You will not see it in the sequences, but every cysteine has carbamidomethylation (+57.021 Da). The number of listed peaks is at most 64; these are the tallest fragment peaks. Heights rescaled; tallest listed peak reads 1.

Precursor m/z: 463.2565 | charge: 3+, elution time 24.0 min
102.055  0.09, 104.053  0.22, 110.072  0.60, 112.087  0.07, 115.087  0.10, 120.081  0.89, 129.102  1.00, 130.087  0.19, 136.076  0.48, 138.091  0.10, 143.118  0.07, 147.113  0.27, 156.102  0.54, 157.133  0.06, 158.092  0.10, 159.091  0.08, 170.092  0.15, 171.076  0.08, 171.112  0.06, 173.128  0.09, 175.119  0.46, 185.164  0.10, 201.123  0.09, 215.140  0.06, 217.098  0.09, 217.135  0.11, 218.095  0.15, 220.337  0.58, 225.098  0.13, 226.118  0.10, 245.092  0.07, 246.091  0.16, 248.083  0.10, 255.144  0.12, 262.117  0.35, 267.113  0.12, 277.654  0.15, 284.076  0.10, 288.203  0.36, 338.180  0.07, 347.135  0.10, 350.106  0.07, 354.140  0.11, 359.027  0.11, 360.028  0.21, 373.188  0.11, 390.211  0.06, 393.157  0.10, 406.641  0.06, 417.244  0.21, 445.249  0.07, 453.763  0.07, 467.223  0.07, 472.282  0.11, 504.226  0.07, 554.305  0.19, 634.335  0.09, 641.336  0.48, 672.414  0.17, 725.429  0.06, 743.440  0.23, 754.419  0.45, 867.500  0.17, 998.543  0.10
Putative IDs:
1. KFNMILSHELR, secure, 99%
Mods: none | Theoretical neutral mass: 1386.7442 Da | Explained intensity: 44% | Protein match: Uncharacterized protein (PF3D7_1345800, A0A5K1K976) | Position in protein: 340-350 | Taxon: Plasmodium falciparum | Precursor neutral mass: 1386.748 Da | Order not fixed by the main ion series: K1-N3
Ions assigned: 102.055 (imm E); 104.053 (imm M); 110.072 (imm H); 112.087 (imm R-17); 120.081 (imm F); 158.092 (y1-17); 175.119 (y1); 277.654 (y4(2+)); 288.203 (y2); 338.180 (internal LSH); 354.140 (internal SHE); 373.188 (b3-17); 390.211 (b3); 393.157 (internal FNM); 417.244 (y3); 445.249 (internal MILS); 467.223 (internal LSHE); 504.226 (b4-17); 554.305 (y4); 634.335 (b5); 641.336 (y5); 754.419 (y6); 867.500 (y7); 998.543 (y8)

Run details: Taxon: Plasmodium falciparum 3D7. Recorded for this sample: genotype: episomal PfRbx1-myc expression; treatment: Myc-Trap immunoprecipitation; extract: anti-Myc immunoprecipitate eluate. The enzyme used for digestion was trypsin. How were the spectra acquired? On Q Exactive HF, using HCD.